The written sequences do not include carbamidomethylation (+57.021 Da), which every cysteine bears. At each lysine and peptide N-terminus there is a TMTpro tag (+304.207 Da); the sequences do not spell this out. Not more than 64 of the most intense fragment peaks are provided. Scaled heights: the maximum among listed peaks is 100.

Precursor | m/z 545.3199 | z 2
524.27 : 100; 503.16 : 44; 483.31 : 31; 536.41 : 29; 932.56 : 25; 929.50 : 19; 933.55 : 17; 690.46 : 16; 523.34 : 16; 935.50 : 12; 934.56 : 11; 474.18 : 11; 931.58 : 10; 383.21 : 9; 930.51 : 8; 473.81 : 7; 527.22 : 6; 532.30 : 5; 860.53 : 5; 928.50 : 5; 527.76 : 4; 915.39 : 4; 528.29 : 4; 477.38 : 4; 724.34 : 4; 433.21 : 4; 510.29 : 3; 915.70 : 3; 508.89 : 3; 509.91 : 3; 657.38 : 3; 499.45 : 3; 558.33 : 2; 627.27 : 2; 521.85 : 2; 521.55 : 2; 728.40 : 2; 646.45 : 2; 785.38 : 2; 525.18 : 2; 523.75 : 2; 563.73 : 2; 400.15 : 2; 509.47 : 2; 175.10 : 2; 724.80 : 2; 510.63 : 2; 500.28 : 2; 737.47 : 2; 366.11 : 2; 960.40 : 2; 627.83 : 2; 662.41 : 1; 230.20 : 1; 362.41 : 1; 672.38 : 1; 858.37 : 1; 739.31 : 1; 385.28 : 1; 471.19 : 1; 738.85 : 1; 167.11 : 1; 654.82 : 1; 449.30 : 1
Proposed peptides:
* GAVGTPQR	0.98
Calculated mass: 1088.6263 Da | Share of listed intensity explained: 15% | Backbone bonds with an ion: 5 of 7 | Protein: Vitamin B12-dependent ribonucleotide reductase (KY5_5933, A0A291QGW1) | Protein positions: 85-92 | Neutral mass: 1088.625 Da | Stretches of unproven order: G4-T5, P6-Q7
Ion assignments: 383.21 (y3-NH3); 433.21 (b2); 532.30 (b3); 536.41 (p-H2O^2+); 558.33 (y5); 657.38 (y6); 690.46 (b5); 728.40 (y7); 915.39 (b7)

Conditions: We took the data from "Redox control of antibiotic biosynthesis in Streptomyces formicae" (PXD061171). Species sampled: Streptomyces formicae. Experimental condition: material: whole-cell biomass; medium: SFM agar; time: 5 days growth. Proteins were cut into peptides with trypsin. Data were collected with CID fragmentation on Orbitrap Eclipse. Fragment m/z values are accurate only to about 0.5.